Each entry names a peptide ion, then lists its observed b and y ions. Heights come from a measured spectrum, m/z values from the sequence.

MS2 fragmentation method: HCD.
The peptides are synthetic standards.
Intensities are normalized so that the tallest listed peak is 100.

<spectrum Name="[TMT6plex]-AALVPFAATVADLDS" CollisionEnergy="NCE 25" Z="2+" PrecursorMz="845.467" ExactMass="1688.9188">
<mz_array>584.397 970.592 899.555 828.518 1071.640 485.328 520.225 1106.536 1170.708 1356.772 1241.745 221.077 334.161 449.188 619.293 720.341</mz_array>
<intensity_array>100 26 17 13 13 11 11 11 9 9 7 4 4 4 4 4</intensity_array>
<assignment>"b4" "b8" "b7" "b6" "b9" "b3" "y5" "y11" "b10" "b12" "b11" "y2" "y3" "y4" "y6" "y7"</assignment>
</spectrum>

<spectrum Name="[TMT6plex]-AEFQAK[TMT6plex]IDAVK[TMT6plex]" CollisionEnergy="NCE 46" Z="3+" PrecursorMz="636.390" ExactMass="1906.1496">
<mz_array>430.250 376.276 546.381 705.377 301.207 577.318 681.395 776.414 661.408 475.344 774.492 567.340 716.914 623.882 1133.672</mz_array>
<intensity_array>100 96 93 77 62 55 55 45 39 28 27 19 11 7 6</intensity_array>
<assignment>"b2" "y1" "y3" "b4" "b1" "b3" "b8²⁺" "b5" "y4" "y2" "y5" "b6²⁺" "b9²⁺" "b7²⁺" "b6"</assignment>
</spectrum>

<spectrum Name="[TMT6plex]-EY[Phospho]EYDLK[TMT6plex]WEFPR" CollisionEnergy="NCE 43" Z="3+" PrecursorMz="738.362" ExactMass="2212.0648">
<mz_array>419.240 175.119 272.172 602.856 359.213 1009.375 740.362 731.285 734.362 548.283 602.242 833.402 894.348 897.923 546.314 741.901 1122.459 1019.984 660.369 1204.704 210.124 927.937 971.457 1091.620 806.422 1319.731</mz_array>
<intensity_array>100 91 87 82 76 55 47 37 34 24 22 13 13 13 10 10 10 8 5 4 3 3 3 3 2 2</intensity_array>
<assignment>"y3" "y1" "y2" "y7²⁺" "b1" "b5" "b7²⁺" "b3" "y5" "y4" "b2" "b8²⁺" "b4" "b9²⁺" "y6²⁺" "y9²⁺" "b6" "b11²⁺" "y8²⁺" "y7" "y3²⁺" "y11²⁺" "b10²⁺" "y6" "y10²⁺" "y8"</assignment>
</spectrum>

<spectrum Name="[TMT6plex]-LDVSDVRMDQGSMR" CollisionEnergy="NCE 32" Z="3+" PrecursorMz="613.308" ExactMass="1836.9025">
<mz_array>540.258 759.409 630.826 578.271 458.281 175.119 690.822 824.339 557.350 766.882 832.403 343.254 507.793 644.382 693.298</mz_array>
<intensity_array>100 40 9 8 6 5 5 3 2 2 2 1 1 1 1</intensity_array>
<assignment>"y9²⁺" "b5" "b9²⁺" "y5" "b2" "y1" "y12²⁺" "y7" "b3" "b12²⁺" "b13²⁺" "b1" "b7²⁺" "b4" "y6"</assignment>
</spectrum>

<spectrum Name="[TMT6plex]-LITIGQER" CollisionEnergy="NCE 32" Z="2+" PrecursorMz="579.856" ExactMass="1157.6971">
<mz_array>175.119 343.254 816.457 557.386 456.338 703.373 670.470 984.593 727.492 855.550 489.242 602.326 304.162 432.220</mz_array>
<intensity_array>100 81 67 60 49 45 42 31 26 25 18 15 6 2</intensity_array>
<assignment>"y1" "b1" "y7" "b3" "b2" "y6" "b4" "b7" "b5" "b6" "y4" "y5" "y2" "y3"</assignment>
</spectrum>

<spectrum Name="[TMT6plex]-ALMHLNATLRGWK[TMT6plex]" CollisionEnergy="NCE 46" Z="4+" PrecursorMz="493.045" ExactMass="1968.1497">
<mz_array>414.291 545.332 301.207 619.377 376.276 587.848 562.355 682.391 341.699 644.390 530.827 455.263 495.308 712.920 310.192 354.220 388.242 444.784 490.781</mz_array>
<intensity_array>100 78 53 21 14 10 7 7 6 6 4 3 3 2 1 1 1 1 1</intensity_array>
<assignment>"b2" "b3" "b1" "y3" "y1" "y8²⁺" "y2" "b4" "b4²⁺" "y9²⁺" "y7²⁺" "b6²⁺" "y6²⁺" "y10²⁺" "y3²⁺" "y7³⁺" "y4²⁺" "y5²⁺" "b7²⁺"</assignment>
</spectrum>

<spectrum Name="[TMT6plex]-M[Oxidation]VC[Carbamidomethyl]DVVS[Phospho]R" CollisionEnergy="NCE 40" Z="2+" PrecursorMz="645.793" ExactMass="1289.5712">
<mz_array>175.119 751.332 377.206 476.274 850.400 636.305 949.468</mz_array>
<intensity_array>100 58 28 21 17 10 9</intensity_array>
<assignment>"y1" "b4" "b1" "b2" "b5" "b3" "b6"</assignment>
</spectrum>

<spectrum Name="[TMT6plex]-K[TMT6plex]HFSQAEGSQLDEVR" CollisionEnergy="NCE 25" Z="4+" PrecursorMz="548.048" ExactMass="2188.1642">
<mz_array>520.284 518.257 631.341 779.923 477.598 429.580 715.893 557.979 596.321 274.187 672.377 403.230 448.587 643.867 639.335 759.400 316.174 386.566 903.453 579.345 175.119 423.719 846.432 380.203 320.201 836.465 1032.496 362.887 259.632</mz_array>
<intensity_array>100 87 75 66 44 40 36 30 30 28 24 21 20 20 19 16 13 12 12 7 6 6 6 5 4 4 4 3 2</intensity_array>
<assignment>"b10³⁺" "y4" "y5" "b10²⁺" "b9³⁺" "b7³⁺" "b9²⁺" "b11³⁺" "b12³⁺" "y2" "b8²⁺" "y3" "b8³⁺" "b7²⁺" "b13³⁺" "y6" "y5²⁺" "b6³⁺" "y8" "b6²⁺" "y1" "y7²⁺" "y7" "y6²⁺" "b4³⁺" "b11²⁺" "y9" "b5³⁺" "y4²⁺"</assignment>
</spectrum>

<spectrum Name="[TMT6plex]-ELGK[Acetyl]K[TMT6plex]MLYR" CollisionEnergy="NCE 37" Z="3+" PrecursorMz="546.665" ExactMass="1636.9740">
<mz_array>528.845 175.119 594.365 650.907 359.213 640.392 732.438 583.849 472.297 338.182 582.307 699.424 451.266 470.286 350.216 555.339</mz_array>
<intensity_array>100 88 76 54 35 34 33 15 13 11 10 8 7 6 5 5</intensity_array>
<assignment>"b5²⁺" "y1" "b6²⁺" "b7²⁺" "b1" "y8²⁺" "b8²⁺" "y7²⁺" "b2" "y2" "y4" "b4" "y3" "y5²⁺" "b4²⁺" "y6²⁺"</assignment>
</spectrum>

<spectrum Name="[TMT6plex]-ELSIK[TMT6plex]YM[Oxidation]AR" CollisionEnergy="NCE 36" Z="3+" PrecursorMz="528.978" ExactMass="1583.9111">
<mz_array>515.339 175.119 596.871 359.213 559.329 246.156 472.297 670.388 705.907 672.413 613.860 557.318 457.260 556.255 513.802</mz_array>
<intensity_array>100 73 48 32 22 16 15 14 9 8 7 3 2 2 1</intensity_array>
<assignment>"b5²⁺" "y1" "b6²⁺" "b1" "b3" "y2" "b2" "b7²⁺" "b8²⁺" "b4" "y8²⁺" "y7²⁺" "y5²⁺" "y4" "y6²⁺"</assignment>
</spectrum>

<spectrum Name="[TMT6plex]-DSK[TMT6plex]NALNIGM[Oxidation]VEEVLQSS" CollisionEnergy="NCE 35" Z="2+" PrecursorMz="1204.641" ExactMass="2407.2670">
<mz_array>938.498 988.032 759.921 873.977 686.403 809.455 1201.694 974.567 345.197 1087.651 1044.574 1314.778 903.530 1108.604 321.140 1371.800 434.225 789.487 106.050 989.030 1152.120 1518.835 193.082 432.229</mz_array>
<intensity_array>100 51 45 39 31 24 23 20 19 18 16 15 9 8 6 6 3 3 2 2 2 2 1 1</intensity_array>
<assignment>"b13²⁺" "b14²⁺" "b10²⁺" "b12²⁺" "b9²⁺" "b11²⁺" "b7" "b5" "b1" "b6" "b15²⁺" "b8" "b4" "b16²⁺" "y3" "b9" "y4" "b3" "y1" "y16²⁺" "b17²⁺" "b10" "y2" "b2"</assignment>
</spectrum>

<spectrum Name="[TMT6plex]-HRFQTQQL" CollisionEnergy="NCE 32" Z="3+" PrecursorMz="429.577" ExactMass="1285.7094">
<mz_array>514.285 450.256 578.315 399.732 132.102 262.169 335.703 367.229 1027.563 260.160 388.219 899.505</mz_array>
<intensity_array>100 34 32 31 19 7 6 2 2 1 1 1</intensity_array>
<assignment>"b6²⁺" "b5²⁺" "b7²⁺" "b4²⁺" "y1" "b2²⁺" "b3²⁺" "b1" "b6" "y2" "y3" "b5"</assignment>
</spectrum>